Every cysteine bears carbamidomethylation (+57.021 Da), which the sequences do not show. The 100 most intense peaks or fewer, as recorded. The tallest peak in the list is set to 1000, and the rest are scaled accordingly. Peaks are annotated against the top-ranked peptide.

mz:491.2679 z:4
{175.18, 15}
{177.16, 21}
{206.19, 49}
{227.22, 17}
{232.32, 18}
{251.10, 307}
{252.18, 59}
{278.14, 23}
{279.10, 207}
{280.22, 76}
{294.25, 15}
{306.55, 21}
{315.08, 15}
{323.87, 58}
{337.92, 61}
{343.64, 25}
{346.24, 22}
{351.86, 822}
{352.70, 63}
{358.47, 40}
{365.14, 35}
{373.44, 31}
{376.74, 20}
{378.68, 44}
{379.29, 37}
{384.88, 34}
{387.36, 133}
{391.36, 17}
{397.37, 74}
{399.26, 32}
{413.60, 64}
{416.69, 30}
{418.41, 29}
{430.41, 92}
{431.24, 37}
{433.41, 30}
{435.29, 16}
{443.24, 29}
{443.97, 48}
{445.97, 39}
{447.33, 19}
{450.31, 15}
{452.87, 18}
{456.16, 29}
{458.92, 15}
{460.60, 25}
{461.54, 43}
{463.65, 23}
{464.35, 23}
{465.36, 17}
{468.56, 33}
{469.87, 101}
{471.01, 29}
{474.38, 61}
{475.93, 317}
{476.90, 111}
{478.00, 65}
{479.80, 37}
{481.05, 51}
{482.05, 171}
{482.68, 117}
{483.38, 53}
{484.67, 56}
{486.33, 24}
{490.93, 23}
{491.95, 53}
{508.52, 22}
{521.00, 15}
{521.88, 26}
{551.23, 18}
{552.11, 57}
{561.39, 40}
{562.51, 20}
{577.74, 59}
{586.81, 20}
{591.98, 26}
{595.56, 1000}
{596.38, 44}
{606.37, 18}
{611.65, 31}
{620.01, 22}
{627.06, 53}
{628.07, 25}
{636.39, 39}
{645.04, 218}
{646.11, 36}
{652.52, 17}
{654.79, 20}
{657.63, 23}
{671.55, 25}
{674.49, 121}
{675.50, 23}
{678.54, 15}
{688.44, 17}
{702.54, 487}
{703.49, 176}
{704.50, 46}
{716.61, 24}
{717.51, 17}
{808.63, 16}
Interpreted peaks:
y12(2+) 645.04
b5 561.39
b7(2+) or y7(2+) 387.36
y12(3+) or b4-17 430.41
y11(2+) or b11(2+) 595.56
b13(2+) or b6 674.49
b5 isotope 562.51
First choice: KFNGNIVSSELSAAVNRR [near certain]
Modified residues: none
Molecular formula: C83H140N28O27
Calculated monoisotopic mass: 1961.0443 Da
Explained intensity: 23%
Bond coverage: 2 of 17
Protein: Mitochondrial SSU ribosomal protein (Tb11.02.0130, Q386Q7)
Species: Trypanosoma brucei
Observed mass: 1961.042 Da
Order not fixed by the main ion series: K1-N5, V7-R18

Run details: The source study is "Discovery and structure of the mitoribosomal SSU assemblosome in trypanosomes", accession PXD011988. Sample source (organism): Trypanosoma brucei brucei TREU927. Sample details: strain: TREU927; material: affinity-purified mitoribosomal small subunit assembly intermediate. The digestion used trypsin. Instrument used: LTQ Orbitrap Elite. Fragments were measured at unit resolution, so match them within 0.5 m/z.